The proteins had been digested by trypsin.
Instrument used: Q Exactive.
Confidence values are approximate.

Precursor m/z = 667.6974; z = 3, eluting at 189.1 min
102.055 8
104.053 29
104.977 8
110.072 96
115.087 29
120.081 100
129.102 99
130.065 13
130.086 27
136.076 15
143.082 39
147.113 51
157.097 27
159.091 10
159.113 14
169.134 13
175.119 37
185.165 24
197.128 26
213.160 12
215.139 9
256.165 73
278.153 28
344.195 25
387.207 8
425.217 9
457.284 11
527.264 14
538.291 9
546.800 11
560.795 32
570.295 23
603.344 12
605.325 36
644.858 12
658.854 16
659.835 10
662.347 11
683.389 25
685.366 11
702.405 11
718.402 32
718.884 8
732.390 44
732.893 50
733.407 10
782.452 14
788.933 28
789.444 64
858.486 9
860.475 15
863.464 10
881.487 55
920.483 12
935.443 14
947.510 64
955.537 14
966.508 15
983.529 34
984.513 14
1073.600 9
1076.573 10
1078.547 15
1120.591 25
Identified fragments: y1 147.113, y2 278.153, y3 425.217, y5 685.366, y7 881.487, b4 570.295, b5 683.389, b6 782.452, b8 983.529, b9 1120.591, b9++ 560.795, b11++ 658.854, b12++ 732.390, b13++ 788.933, y1-H2O 129.102, y1-NH3 130.086, b8-NH3 966.508, int(PV-CO) 169.134, int(LV-CO) 185.165, int(PV) 197.128, int(LV) 213.160, int(PVF) 344.195, immonium E 102.055, immonium M 104.053, immonium H 110.072, immonium F 120.081, b12++ isotope 732.893
Ranked matches:
* [Carbamyl]-RLEQLVNSHPVFLFMK (prob. 0.45)
* something unlisted (prob. 0.55)
Measured neutral mass: 2000.070 Da